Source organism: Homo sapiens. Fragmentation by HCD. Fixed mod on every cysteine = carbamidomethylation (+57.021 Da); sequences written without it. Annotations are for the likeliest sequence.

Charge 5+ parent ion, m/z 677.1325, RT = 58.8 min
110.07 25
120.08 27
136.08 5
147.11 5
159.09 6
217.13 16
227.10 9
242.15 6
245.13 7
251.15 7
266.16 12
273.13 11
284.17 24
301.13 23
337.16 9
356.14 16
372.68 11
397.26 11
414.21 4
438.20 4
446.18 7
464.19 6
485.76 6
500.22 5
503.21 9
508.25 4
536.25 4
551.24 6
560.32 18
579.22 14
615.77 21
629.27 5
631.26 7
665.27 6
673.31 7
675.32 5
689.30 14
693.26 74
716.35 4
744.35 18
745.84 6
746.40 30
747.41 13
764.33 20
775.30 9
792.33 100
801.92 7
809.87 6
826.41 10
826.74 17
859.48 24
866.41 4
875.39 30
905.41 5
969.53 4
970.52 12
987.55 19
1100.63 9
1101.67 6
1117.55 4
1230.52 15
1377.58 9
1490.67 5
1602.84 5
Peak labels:
147.11	y1
284.17	y2
397.26	y3
560.32	y4
746.40	y5
859.48	y6
987.55	y7
1100.63	y8
1602.84	y12
801.92	y12²⁺
826.41	y20³⁺
301.13	b2
464.19	b3
579.22	b4
693.26	b5
792.33	b6
905.41	b7
266.16	y2-H2O
970.52	y7-NH3
485.76	y7-NH3²⁺
446.18	b3-H2O
775.30	b6-NH3
273.13	a2
665.27	a5
764.33	a6
217.13	internal-PF-CO
227.10	internal-PE
242.15	internal-LQ
245.13	internal-PF
251.15	internal-LH
356.14	internal-PEE
414.21	internal-YLH
503.21	internal-PEEF
536.25	internal-PFSGF
673.31	internal-PFSGFH
110.07	immonium H
120.08	immonium F
136.08	immonium Y
159.09	immonium W
826.74	y20³⁺ M+1
First choice: HYYDNVLPFSGFHAMPEEFLQLWYLHK
Probability: 99%
Modified residues: none | Error: +4.3 ppm | Explained intensity: 75% | Bond coverage: 15 of 26 | From protein: Alpha-N-acetylneuraminide alpha-2,8-sialyltransferase (ST8SIA1, Q92185) | Position in protein: 310-336 | Residues whose order the peaks leave open: H1-Y2, P8-M15, P16-F19